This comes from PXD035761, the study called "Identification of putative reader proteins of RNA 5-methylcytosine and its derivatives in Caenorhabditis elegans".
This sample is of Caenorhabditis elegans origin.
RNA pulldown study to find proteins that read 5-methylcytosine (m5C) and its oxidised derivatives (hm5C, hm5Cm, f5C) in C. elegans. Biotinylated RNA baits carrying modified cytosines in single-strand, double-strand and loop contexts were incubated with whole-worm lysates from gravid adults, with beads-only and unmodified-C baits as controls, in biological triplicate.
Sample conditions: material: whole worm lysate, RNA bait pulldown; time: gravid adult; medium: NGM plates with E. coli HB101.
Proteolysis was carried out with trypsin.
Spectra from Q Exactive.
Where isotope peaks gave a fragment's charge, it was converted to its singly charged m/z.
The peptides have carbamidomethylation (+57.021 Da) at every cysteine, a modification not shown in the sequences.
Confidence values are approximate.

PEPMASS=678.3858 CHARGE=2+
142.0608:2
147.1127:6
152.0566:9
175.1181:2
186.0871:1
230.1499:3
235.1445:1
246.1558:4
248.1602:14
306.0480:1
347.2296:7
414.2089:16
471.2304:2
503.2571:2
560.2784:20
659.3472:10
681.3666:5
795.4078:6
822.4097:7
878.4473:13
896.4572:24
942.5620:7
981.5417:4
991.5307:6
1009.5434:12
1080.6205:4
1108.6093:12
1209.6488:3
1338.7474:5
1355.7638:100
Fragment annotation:
y(1): 147.1127
y(2): 248.1602
y(3): 347.2296
y(9): 942.5620
b(4): 414.2089
b(5): 471.2304
b(7): 681.3666
b(8): 795.4078
b(9): 896.4572
b(10): 1009.5434
b(11): 1108.6093
b(12): 1209.6488
y(2)-H2O: 230.1499
b(9)-H2O: 878.4473
b(10)-H2O: 991.5307
a(10): 981.5417
a(11): 1080.6205
parent: 1355.7638
Call: RAADGPINTIVTK 99%
Molecular formula: C58H102N18O19
Theoretical neutral mass: 1354.7569 Da
Precursor error: +0.1 ppm
Intensity explained: 79%
Bond coverage: 8 of 12
Neutral mass: 1354.757 Da